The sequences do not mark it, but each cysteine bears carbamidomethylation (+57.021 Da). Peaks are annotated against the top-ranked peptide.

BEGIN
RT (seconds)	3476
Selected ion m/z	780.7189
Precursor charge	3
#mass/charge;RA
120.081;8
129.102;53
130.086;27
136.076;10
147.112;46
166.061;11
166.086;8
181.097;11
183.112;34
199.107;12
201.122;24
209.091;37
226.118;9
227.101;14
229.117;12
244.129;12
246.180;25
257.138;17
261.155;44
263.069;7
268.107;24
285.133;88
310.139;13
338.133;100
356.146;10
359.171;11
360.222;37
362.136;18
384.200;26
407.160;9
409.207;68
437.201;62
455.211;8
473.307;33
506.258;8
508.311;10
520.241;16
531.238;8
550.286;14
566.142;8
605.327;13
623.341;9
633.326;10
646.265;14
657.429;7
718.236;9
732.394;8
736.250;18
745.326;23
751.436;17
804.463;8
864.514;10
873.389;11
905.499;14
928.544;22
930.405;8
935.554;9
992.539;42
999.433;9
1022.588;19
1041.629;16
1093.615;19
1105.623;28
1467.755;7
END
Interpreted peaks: immonium F at 120.081, y1-18 at 129.102, y1-17 at 130.086, immonium Y at 136.076, y1 at 147.112, y2 at 246.180, a2 at 257.138, b2 at 285.133, int. VM(ox)D at 362.136, b3 at 384.200, b7^2 at 437.201, int. KDYV at 506.258, y4 at 508.311, b4 at 531.238, y5-18 at 605.327, y5 at 623.341, b5 at 646.265, b6 at 745.326, y6 at 751.436, y7 at 864.514, b7 at 873.389, b8 at 930.405, y8 at 935.554, b9-18 at 999.433, y9 at 1022.588, y10 at 1093.615, y14 at 1467.755
Proposed peptides:
- FHVM(ox)DVQGSTEASAIKDYVVK, secure
Elemental formula: C103H162N26O34S
Calculated monoisotopic mass: 2339.1467 Da
Error: -5.1 ppm
Explained intensity: 43%
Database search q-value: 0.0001
Source protein: Protein disulfide-isomerase A4 (Pdia4, P08003)
Organism: Mus musculus
Observed mass: 2339.135 Da
Order not shown by the fragments: F1-H2, S9-E11, Y18-V19

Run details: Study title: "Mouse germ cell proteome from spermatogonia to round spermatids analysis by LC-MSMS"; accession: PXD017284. The sample was taken from Mus musculus. Experimental condition: material: male germ cells; fraction: fraction 3. Proteins were cut into peptides with trypsin. Instrument: Q Exactive HF; fragmentation: HCD.